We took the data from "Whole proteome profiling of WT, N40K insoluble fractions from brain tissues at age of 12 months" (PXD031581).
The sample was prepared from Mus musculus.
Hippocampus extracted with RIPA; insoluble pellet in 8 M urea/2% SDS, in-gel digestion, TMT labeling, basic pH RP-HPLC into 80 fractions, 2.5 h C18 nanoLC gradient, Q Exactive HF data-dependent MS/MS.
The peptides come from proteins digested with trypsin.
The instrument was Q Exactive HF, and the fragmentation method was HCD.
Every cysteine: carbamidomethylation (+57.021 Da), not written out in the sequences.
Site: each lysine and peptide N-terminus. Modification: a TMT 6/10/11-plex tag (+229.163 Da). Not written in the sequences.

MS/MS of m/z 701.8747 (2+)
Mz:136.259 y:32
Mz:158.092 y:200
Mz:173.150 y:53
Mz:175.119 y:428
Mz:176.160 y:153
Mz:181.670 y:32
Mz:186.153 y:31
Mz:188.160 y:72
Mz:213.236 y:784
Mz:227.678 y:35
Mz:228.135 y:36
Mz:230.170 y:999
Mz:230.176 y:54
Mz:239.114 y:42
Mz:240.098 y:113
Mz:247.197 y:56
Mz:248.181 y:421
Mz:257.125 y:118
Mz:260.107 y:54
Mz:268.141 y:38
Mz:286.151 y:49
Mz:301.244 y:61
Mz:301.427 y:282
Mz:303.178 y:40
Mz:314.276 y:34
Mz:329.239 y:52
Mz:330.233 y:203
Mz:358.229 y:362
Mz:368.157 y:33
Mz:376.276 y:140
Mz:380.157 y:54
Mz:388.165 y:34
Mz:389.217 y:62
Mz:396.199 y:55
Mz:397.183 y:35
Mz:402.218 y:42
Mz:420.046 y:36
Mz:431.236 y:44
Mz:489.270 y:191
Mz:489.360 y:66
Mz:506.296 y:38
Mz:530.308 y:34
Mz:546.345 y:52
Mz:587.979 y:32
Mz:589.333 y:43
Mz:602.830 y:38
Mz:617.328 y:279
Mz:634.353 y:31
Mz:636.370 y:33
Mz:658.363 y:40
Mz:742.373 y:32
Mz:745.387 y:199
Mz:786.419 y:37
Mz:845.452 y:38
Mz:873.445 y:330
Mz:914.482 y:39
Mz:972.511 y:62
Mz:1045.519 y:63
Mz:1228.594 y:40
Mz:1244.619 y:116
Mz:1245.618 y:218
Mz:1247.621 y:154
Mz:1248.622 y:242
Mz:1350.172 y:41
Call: QMQQQVQQR
Match probability: 99%
Modified residues: only the fixed ones | Molecular formula: C54[13C]4H100N19[15N]O18S | Theoretical neutral mass: 1401.7350 Da | Backbone bonds with an ion: 8 of 8 | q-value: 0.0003 | Species: Mus musculus | Precursor neutral mass: 1401.735 Da | Stretches of unproven order: none
Fragment ions: 175.119 = y1, 303.178 = y2, 431.236 = y3, 530.308 = y4, 658.363 = y5, 786.419 = y6, 914.482 = y7, 1045.519 = y8, 358.229 = b1, 489.270 = b2, 617.328 = b3, 745.387 = b4, 873.445 = b5, 972.511 = b6, 158.092 = y1-NH3, 286.151 = y2-NH3, 330.233 = a1, 589.333 = a3, 845.452 = a5, 388.165 = int MQQ, 230.170 = cleaved tag